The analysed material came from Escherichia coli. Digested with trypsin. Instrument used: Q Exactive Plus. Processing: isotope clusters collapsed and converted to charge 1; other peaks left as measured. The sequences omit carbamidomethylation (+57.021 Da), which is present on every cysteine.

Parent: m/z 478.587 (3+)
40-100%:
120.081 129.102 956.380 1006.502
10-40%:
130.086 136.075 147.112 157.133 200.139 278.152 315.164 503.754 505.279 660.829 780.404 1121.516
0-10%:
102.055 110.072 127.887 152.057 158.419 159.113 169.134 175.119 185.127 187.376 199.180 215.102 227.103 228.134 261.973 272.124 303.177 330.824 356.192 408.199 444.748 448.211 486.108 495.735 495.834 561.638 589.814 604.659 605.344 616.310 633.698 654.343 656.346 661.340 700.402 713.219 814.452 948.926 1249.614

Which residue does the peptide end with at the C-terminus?
The residue is lysine (K).

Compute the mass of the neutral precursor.
The expression (m/z − 1.00728) × 3 evaluates to 1432.739 Da.

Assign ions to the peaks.
y1 +K = 147.112 | y2 +M = 278.152 | y4 +NI = 505.279 | y6 +FQ = 780.404 | y8 +PE = 1006.502 | y8(2+) = 503.754 | y9 +D = 1121.516 | y10 +K = 1249.614 | y11(2+) +A = 660.829 | b2 +IA = 185.127 | b6 = 654.343 | y1-H2O = 129.102 | y1-NH3 = 130.086 | y5-NH3 = 616.310 | a2 = 157.133 | internal-AK = 200.139 | internal-PE = 227.103 | internal-NI = 228.134 | internal-AKD = 315.164 | internal-QNI = 356.192 | immonium E = 102.055 | immonium F = 120.081

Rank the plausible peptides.
1. IAKDPEFQNIMK (prob. 0.99)

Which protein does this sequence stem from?
Tail-specific protease (prc, P23865), residues 579 to 590.

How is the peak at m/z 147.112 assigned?
The signal at m/z 147.112 corresponds to y1, namely the last residue (K), charge 1+.